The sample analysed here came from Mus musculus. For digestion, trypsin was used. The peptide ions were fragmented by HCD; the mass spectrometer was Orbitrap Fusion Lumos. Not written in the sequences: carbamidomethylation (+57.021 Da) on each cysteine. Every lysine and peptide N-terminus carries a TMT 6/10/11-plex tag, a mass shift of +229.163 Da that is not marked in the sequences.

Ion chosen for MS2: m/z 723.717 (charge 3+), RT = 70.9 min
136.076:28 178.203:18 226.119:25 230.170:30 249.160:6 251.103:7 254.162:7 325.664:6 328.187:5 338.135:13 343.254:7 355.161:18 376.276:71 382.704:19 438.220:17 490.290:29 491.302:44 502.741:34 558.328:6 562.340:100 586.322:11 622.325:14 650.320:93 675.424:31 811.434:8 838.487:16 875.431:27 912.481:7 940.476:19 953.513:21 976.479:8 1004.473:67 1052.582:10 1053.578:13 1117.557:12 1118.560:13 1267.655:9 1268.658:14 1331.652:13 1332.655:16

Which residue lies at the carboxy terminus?
Lysine, i.e. K.

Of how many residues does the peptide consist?
14 residues in total.

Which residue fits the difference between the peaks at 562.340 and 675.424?
The interval measures 113.084 and matches leucine or isoleucine (L/I), residue mass 113.084.

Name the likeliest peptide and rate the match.
LM[+15.9949]CPQEIVDYIADK
Confidence: 0.99

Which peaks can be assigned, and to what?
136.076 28 Y immonium
178.203 18 ?
226.119 25 internal-PQ
230.170 30 whole tag
249.160 6 ?
251.103 7 ?
254.162 7 ?
325.664 6 ?
328.187 5 internal-IVD
338.135 13 ?
343.254 7 b1
355.161 18 internal-PQE
376.276 71 y1
382.704 19 ?
438.220 17 ?
490.290 29 b2
491.302 44 y2
502.741 34 ?
558.328 6 ?
562.340 100 y3
586.322 11 b3-CH4SO
622.325 14 a3
650.320 93 b3
675.424 31 y4
811.434 8 b5-CH4SO
838.487 16 y5
875.431 27 b5
912.481 7 ?
940.476 19 b6-CH4SO
953.513 21 y6
976.479 8 a6
1004.473 67 b6
1052.582 10 y7
1053.578 13 ?
1117.557 12 b7
1118.560 13 b7+i
1267.655 9 b9-CH4SO
1268.658 14 b9-CH4SO+i
1331.652 13 b9
1332.655 16 b9+i

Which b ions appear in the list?
b1, b2, b3, b5, b6, b7 and b9.

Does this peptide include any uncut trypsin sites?
No, none.